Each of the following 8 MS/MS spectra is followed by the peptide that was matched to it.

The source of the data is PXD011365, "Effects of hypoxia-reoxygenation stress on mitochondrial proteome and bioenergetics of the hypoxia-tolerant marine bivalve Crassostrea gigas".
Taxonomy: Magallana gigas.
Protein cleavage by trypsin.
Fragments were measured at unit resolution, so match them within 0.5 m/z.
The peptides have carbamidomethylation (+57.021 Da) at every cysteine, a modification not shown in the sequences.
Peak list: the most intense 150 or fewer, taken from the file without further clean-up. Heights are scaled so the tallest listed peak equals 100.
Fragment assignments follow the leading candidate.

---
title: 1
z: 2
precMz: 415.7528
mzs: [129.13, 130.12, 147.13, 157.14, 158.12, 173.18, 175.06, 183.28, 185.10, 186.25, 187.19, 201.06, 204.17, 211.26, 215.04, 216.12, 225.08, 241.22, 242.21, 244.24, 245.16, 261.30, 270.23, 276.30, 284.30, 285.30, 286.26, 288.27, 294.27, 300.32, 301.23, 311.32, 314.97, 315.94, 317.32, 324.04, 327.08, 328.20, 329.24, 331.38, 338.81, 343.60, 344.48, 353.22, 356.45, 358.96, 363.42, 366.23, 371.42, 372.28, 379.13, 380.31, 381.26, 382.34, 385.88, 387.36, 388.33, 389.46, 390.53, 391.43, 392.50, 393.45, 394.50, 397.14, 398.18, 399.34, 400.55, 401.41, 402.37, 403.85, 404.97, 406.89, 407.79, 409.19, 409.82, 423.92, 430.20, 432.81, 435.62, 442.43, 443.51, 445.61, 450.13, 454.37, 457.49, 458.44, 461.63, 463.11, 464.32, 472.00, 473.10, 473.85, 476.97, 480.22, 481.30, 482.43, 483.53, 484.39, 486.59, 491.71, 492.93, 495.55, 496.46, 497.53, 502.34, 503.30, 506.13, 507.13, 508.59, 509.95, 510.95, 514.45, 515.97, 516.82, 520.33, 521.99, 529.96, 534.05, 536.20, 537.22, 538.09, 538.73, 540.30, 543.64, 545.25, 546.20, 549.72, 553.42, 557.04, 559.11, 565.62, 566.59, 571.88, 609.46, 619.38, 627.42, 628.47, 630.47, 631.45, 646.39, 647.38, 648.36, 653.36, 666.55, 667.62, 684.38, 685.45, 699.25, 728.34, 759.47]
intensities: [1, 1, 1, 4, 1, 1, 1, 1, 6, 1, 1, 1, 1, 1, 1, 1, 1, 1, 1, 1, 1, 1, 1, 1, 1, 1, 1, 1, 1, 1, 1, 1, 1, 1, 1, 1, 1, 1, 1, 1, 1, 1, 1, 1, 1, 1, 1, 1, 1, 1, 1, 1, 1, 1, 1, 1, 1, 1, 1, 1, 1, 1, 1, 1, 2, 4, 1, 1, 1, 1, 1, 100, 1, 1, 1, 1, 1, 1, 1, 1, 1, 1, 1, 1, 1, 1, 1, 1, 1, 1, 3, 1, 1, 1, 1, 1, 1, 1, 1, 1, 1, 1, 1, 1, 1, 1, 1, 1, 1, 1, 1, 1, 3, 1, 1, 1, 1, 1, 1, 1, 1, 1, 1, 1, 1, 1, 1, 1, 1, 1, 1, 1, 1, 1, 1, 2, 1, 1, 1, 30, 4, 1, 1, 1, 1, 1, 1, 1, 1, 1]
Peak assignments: 646.39 y_6, 185.10 b_2, 627.42 b_6, 157.14 a_2, 406.89 parent-H2O(2+), 628.47 b_6 13C, 647.38 y_6 13C
Candidates:
1. ALTDLIGK (strong)
Modified residues: none | Chemical formula: C37H67N9O12 | Theoretical neutral mass: 829.4909 Da | Cleavages seen: 2 of 7 | Order not shown by the fragments: A1-L2, T3-I6, G7-K8

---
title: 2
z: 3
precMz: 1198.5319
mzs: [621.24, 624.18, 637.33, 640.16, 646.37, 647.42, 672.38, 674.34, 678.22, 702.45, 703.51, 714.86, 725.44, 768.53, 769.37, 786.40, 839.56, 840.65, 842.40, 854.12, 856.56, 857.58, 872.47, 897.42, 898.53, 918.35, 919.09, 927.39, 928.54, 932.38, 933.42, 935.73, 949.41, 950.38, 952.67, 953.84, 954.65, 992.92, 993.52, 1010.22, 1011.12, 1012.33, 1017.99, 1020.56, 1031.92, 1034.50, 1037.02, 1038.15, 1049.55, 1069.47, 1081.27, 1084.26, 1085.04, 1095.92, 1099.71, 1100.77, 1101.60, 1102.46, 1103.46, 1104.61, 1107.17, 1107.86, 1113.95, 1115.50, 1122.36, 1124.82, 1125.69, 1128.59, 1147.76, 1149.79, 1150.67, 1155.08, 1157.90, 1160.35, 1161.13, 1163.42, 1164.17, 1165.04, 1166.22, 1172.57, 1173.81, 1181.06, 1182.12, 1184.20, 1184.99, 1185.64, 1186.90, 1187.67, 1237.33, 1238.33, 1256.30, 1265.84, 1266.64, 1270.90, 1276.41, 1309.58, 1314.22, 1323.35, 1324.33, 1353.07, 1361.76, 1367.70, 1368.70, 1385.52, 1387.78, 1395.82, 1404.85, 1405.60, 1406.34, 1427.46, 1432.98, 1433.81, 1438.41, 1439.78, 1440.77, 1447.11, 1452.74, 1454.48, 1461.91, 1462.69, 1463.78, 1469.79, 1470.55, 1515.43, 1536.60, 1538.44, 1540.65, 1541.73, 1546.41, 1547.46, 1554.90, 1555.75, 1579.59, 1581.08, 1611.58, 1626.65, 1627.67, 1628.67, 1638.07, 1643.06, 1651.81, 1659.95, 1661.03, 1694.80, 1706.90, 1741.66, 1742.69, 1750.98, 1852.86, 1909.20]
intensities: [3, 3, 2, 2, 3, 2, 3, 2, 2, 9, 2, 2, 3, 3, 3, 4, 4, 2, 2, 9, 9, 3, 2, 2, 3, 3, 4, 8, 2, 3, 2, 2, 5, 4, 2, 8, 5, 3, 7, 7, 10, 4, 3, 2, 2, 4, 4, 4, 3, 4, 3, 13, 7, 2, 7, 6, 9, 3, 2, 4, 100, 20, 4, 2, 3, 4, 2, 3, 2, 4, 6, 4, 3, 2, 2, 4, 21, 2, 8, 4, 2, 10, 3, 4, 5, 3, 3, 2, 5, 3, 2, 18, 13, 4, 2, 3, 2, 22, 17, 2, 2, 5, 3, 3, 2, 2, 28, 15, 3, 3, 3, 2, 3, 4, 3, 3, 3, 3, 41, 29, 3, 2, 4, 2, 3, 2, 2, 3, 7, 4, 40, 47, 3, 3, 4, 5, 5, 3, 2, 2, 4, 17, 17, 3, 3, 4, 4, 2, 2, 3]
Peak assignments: 702.45 y_6, 839.56 y_7, 952.67 y_8, 1115.50 y_9, 1361.76 y_11, 1706.90 y_15, 854.12 y_15(2+), 1265.84 y_23(2+), 1323.35 y_24(2+), 1404.85 y_25(2+), 1461.91 y_26(2+), 1554.90 y_27(2+), 1659.95 y_29(2+), 1107.17 y_29(3+), 672.38 b_5, 786.40 b_6, 949.41 b_7, 1107.86 b_20-H2O(2+), 703.51 y_6 13C, 840.65 y_7 13C
Candidates:
1. DCPIWNYDGSSTYQAEGSNSDMYLHPVAIFR (very strong)
Modified residues: only the fixed ones | Chemical formula: C158H225N41O52S2 | Theoretical neutral mass: 3592.5664 Da | Cleavages seen: 12 of 30 | Order not shown by the fragments: D1-C2, P3-I4, G9-E16, G17-S20, D21-M22, P26-R31

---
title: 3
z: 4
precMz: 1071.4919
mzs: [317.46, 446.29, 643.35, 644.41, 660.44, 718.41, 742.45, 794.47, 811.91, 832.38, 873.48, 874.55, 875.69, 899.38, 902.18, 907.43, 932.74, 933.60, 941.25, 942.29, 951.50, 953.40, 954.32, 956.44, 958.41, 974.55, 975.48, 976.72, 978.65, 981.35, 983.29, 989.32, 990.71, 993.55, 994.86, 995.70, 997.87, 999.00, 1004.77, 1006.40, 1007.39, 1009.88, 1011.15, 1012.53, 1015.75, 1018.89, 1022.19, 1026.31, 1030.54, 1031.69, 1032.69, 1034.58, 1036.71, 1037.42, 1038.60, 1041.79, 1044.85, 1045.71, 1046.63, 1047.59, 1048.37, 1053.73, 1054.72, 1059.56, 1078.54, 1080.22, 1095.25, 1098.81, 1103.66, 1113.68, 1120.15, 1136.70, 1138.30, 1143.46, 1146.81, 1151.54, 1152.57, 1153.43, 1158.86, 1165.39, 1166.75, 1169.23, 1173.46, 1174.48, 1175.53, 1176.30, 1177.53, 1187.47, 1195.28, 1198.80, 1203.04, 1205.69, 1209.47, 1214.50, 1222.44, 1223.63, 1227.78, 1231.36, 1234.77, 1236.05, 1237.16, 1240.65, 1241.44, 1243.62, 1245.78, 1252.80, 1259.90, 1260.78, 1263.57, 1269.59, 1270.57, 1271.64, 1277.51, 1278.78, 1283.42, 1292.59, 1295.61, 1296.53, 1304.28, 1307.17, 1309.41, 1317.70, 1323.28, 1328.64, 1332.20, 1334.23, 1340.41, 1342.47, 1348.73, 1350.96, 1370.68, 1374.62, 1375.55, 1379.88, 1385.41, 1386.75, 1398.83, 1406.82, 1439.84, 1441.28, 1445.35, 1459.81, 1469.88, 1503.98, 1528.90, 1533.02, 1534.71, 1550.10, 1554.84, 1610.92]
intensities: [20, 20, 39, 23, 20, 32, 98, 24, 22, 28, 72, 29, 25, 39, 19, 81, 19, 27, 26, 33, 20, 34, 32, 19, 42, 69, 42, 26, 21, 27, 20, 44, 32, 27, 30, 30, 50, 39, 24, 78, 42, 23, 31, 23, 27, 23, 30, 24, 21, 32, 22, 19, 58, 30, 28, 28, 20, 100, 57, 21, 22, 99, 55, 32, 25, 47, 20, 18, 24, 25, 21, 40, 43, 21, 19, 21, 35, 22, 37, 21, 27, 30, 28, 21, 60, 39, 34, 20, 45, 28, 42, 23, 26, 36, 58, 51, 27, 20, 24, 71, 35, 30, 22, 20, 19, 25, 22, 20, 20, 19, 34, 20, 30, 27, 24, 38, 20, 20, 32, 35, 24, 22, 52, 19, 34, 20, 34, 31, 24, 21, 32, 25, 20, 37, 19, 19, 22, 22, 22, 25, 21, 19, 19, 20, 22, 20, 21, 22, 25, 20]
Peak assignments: 643.35 y_5, 742.45 y_6, 873.48 y_7, 974.55 y_8, 1045.71 y_9, 1406.82 y_12, 1234.77 y_21(2+), 1292.59 y_22(2+), 1348.73 y_23(2+), 718.41 b_7, 832.38 b_8, 1030.54 b_18(2+), 1080.22 b_19(2+), 1136.70 b_20(2+), 1236.05 b_22(2+), 1317.70 b_23(2+), 1374.62 b_24(2+), 1610.92 b_28-H2O(2+), 874.55 y_7 13C, 975.48 y_8 13C, 1046.63 y_9 13C
Candidates:
1. NNMTGAENYNLYDSIDDEVLQAYNEFTLATMVYYGLK (strong)
Modified residues: none | Chemical formula: C190H280N44O65S2 | Theoretical neutral mass: 4281.9399 Da | Cleavages seen: 17 of 36 | Order not shown by the fragments: N1-E7, Y9-S14, D17-E18, Q21-A22, F26-L28, Y33-K37

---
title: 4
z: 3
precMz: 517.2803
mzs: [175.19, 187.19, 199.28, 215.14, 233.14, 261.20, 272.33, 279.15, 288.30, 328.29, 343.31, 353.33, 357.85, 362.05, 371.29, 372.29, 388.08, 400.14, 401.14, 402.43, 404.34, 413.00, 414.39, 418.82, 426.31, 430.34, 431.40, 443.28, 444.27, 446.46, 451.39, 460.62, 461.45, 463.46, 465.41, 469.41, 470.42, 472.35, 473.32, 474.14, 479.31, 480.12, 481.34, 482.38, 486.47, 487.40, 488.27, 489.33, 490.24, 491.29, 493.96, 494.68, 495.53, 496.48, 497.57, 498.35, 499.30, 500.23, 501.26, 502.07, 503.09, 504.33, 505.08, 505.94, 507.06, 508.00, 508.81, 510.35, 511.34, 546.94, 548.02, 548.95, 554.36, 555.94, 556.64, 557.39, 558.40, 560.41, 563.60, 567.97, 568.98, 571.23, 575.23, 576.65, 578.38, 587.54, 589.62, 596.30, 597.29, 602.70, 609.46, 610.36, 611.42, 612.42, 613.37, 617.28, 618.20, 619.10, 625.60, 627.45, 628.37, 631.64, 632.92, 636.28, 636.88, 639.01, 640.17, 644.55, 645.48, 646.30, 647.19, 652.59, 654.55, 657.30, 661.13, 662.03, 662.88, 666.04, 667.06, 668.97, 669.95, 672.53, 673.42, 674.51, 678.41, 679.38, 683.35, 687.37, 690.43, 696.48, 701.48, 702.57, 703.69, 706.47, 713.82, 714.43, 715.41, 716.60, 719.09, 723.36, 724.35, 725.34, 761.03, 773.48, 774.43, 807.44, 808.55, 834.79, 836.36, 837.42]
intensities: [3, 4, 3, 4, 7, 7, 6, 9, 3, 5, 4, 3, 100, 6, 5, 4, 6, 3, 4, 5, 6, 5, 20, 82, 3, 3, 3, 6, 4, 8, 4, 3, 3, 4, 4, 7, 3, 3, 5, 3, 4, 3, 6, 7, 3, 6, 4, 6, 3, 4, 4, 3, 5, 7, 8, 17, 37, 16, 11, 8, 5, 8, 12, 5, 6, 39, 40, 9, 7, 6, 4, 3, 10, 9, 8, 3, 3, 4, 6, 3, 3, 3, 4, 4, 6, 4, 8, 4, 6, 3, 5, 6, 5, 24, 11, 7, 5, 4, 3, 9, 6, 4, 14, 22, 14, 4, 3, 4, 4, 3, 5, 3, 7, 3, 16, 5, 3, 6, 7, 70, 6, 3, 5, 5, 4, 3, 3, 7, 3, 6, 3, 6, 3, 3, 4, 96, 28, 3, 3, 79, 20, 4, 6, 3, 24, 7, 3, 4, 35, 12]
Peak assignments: 714.43 y_7, 357.85 y_7(2+), 414.39 y_8(2+), 636.28 y_12(2+), 279.15 b_2, 723.36 b_6, 836.36 b_7, 418.82 b_7(2+), 627.45 y_12-H2O(2+), 715.41 y_7 13C, 724.35 b_6 13C, 837.42 b_7 13C
Candidates:
1. YDPAYLLPSQIAAK (strong)
Modified residues: none | Chemical formula: C73H112N16O21 | Theoretical neutral mass: 1548.8188 Da | Cleavages seen: 3 of 13 | Order not shown by the fragments: Y1-D2, P3-L6, P8-K14

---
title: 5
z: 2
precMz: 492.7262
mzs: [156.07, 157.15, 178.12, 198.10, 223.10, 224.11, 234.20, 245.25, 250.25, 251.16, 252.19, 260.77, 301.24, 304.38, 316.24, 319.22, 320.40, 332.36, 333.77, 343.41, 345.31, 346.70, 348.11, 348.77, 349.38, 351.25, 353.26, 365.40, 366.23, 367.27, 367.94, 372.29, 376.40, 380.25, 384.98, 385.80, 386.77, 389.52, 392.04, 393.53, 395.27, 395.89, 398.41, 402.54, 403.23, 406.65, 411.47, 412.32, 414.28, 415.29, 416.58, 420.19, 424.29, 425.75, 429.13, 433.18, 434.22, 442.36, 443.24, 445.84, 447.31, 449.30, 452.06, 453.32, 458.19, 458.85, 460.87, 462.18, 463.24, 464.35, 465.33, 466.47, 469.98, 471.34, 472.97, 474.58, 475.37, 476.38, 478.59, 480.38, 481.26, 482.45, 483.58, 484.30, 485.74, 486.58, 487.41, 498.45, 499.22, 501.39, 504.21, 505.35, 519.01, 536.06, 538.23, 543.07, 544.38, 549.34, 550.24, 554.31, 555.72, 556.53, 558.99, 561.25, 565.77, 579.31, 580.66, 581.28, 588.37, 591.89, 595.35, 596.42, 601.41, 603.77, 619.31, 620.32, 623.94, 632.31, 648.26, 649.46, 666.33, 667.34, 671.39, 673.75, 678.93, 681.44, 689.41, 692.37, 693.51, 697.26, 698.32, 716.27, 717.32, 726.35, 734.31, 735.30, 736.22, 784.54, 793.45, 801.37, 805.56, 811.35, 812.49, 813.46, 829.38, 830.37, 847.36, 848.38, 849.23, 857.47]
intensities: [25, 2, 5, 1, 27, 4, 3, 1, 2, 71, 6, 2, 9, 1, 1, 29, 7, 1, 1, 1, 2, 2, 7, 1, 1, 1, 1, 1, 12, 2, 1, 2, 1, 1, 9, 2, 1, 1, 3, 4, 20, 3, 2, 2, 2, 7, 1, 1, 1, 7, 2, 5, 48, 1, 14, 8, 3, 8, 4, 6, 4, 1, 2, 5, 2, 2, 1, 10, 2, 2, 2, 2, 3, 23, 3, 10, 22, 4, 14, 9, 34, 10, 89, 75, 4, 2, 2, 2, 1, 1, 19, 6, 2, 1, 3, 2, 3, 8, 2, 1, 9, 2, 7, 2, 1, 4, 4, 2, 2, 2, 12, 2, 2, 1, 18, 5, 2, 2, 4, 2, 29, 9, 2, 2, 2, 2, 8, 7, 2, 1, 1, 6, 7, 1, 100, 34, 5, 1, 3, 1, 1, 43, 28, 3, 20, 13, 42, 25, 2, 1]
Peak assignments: 156.07 y_1, 319.22 y_2, 447.31 y_3, 504.21 y_4, 619.31 y_5, 734.31 y_6, 847.36 y_7, 424.29 y_7(2+), 251.16 b_2, 366.23 b_3, 481.26 b_4, 538.23 b_5, 666.33 b_6, 829.38 b_7, 429.13 y_3-H2O, 716.27 y_6-H2O, 717.32 y_6-NH3, 348.11 b_3-H2O, 648.26 b_6-H2O, 811.35 b_7-H2O, 223.10 a_2, 483.58 parent-H2O(2+), 367.27 b_3 13C, 482.45 b_4 13C, 505.35 y_4 13C, 620.32 y_5 13C, 649.46 b_6-H2O 13C, 667.34 b_6 13C, 735.30 y_6 13C, 812.49 b_7-H2O 13C, 848.38 y_7 13C
Candidates:
1. HLDDGKYH (strong)
Modified residues: none | Chemical formula: C43H61N13O14 | Theoretical neutral mass: 983.4461 Da | Cleavages seen: 7 of 7 | Order not shown by the fragments: none

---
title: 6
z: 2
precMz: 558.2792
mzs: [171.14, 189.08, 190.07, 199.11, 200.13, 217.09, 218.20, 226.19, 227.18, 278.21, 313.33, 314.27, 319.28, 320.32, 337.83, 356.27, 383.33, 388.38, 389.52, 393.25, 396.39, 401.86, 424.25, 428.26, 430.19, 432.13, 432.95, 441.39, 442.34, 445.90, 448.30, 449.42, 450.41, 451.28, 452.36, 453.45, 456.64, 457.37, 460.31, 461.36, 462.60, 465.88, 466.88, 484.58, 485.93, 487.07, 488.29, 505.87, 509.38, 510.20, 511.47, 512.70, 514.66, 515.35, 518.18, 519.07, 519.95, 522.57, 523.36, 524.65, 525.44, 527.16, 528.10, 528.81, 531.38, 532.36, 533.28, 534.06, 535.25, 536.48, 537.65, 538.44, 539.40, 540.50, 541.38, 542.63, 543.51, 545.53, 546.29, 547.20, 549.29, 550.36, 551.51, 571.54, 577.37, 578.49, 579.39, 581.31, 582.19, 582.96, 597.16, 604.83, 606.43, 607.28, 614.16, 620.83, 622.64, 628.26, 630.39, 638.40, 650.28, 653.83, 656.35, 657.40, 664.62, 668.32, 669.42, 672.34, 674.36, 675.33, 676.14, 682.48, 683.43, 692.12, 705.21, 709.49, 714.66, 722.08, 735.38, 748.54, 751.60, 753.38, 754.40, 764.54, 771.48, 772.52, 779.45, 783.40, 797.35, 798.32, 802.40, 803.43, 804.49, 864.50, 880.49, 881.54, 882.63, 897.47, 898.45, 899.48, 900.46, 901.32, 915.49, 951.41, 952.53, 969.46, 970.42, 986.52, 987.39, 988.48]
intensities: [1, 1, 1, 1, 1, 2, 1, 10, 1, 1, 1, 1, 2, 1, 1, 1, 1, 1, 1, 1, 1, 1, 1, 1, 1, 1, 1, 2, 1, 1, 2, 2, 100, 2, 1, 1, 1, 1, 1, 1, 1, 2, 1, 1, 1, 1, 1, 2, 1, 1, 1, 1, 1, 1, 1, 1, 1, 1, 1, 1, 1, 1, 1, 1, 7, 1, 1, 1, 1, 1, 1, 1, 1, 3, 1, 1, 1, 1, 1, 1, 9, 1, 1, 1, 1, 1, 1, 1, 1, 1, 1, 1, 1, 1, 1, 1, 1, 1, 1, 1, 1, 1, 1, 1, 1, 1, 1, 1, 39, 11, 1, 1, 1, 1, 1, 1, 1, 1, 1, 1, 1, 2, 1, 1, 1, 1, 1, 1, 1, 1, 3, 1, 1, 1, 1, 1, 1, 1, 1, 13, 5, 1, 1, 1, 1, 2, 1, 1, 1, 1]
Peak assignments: 674.36 y_6, 802.40 y_7, 899.48 y_8, 450.41 y_8(2+), 505.87 y_9-H2O(2+), 549.29 parent-H2O(2+), 675.33 y_6 13C, 803.43 y_7 13C, 900.46 y_8 13C
Candidates:
1. SEPKPEETAK (strong)
Modified residues: none | Chemical formula: C47H78N12O19 | Theoretical neutral mass: 1114.5506 Da | Cleavages seen: 3 of 9 | Order not shown by the fragments: S1-E2, P5-K10

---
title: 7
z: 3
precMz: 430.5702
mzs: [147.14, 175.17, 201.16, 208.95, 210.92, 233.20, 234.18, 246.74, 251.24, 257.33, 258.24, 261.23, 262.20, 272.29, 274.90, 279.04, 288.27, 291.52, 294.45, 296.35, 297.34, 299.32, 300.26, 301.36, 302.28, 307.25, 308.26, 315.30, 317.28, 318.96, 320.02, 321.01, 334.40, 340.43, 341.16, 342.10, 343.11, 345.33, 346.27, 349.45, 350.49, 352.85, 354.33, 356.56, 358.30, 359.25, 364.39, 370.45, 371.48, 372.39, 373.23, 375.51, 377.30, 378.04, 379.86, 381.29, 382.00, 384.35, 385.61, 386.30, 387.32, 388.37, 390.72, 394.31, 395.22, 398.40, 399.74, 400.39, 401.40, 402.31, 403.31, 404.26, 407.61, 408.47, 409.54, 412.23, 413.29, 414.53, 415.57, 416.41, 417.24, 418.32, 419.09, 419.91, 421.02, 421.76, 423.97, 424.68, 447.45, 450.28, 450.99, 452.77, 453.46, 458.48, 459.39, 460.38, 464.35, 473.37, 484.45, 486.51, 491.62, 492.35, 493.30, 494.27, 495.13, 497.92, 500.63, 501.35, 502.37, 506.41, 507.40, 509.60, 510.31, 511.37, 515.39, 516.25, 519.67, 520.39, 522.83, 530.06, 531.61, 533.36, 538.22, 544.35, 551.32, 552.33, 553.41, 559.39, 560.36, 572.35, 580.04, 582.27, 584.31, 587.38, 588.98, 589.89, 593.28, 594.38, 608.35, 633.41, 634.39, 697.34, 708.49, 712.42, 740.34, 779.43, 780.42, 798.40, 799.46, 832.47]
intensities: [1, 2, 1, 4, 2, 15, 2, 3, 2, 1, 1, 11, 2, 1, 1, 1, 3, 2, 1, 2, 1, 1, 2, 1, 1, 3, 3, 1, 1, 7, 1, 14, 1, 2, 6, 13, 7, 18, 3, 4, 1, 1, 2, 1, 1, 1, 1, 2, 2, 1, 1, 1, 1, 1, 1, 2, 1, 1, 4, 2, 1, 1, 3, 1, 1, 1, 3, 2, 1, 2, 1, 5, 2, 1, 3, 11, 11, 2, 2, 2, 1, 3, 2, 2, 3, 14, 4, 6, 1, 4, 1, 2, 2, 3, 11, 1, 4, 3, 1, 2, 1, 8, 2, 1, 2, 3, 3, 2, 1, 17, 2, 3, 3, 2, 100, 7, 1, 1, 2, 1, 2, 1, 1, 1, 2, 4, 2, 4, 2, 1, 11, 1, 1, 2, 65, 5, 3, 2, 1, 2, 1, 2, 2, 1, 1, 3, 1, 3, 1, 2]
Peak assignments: 288.27 y_2, 345.33 y_3, 492.35 y_4, 593.28 y_5, 779.43 y_7, 515.39 y_9(2+), 588.98 y_10(2+), 261.23 b_2, 798.40 b_7, 506.41 y_9-H2O(2+), 580.04 y_10-H2O(2+), 233.20 a_2, 594.38 y_5 13C, 780.42 y_7 13C, 799.46 b_7 13C
Candidates:
1. IFLHADTFGIR (very strong)
Modified residues: none | Chemical formula: C61H92N16O15 | Theoretical neutral mass: 1288.6928 Da | Cleavages seen: 7 of 10 | Order not shown by the fragments: L3-H4, A5-D6, I10-R11

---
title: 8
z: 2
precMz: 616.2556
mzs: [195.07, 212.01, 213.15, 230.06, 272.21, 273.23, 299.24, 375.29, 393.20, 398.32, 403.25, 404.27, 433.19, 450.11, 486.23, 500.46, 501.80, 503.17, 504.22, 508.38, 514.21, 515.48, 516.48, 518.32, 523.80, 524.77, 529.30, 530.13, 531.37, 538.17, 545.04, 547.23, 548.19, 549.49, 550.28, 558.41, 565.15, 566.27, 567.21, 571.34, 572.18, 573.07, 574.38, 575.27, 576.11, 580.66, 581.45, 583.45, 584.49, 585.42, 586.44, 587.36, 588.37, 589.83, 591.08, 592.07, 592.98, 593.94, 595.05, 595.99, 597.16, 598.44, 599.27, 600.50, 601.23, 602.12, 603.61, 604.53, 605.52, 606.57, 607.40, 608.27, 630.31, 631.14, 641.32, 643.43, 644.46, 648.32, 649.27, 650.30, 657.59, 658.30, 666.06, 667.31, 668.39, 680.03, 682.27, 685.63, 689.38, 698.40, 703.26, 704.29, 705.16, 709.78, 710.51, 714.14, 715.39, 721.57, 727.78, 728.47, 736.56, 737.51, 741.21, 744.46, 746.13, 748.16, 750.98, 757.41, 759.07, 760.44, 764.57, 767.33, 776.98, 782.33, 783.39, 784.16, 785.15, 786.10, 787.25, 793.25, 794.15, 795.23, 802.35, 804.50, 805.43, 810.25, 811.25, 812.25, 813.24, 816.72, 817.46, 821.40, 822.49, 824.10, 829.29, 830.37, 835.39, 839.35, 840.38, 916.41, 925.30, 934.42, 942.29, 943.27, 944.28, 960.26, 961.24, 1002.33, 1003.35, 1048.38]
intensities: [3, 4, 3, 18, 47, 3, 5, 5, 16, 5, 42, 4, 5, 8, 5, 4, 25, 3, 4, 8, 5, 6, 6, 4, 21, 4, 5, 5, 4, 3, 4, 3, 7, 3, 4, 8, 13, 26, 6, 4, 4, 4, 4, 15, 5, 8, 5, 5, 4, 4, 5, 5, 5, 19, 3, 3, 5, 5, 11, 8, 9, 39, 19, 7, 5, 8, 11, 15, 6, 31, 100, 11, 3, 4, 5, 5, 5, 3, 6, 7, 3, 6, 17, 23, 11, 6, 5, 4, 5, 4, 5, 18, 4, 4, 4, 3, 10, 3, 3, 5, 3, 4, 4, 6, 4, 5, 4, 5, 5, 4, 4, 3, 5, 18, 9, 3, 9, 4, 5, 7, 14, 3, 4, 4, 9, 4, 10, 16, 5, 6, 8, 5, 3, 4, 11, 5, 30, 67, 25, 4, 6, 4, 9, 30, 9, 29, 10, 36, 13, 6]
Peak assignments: 272.21 y_2, 403.25 y_3, 566.27 y_4, 667.31 y_5, 782.33 y_6, 839.35 y_7, 1002.33 y_8, 501.80 y_8(2+), 230.06 b_2, 393.20 b_3, 450.11 b_4, 565.15 b_5, 829.29 b_7, 960.26 b_8, 650.30 y_5-NH3, 212.01 b_2-H2O, 433.19 b_4-NH3, 811.25 b_7-H2O, 812.25 b_7-NH3, 942.29 b_8-H2O, 943.27 b_8-NH3, 607.40 parent-H2O(2+), 404.27 y_3 13C, 567.21 y_4 13C, 668.39 y_5 13C, 783.39 y_6 13C, 813.24 b_7-NH3 13C, 830.37 b_7 13C, 840.38 y_7 13C, 944.28 b_8-NH3 13C, 961.24 b_8 13C, 1003.35 y_8 13C
Candidates:
1. DNYGDTYMPR (very strong)
Modified residues: none | Chemical formula: C52H74N14O19S | Theoretical neutral mass: 1230.4975 Da | Cleavages seen: 7 of 9 | Order not shown by the fragments: D1-N2, P9-R10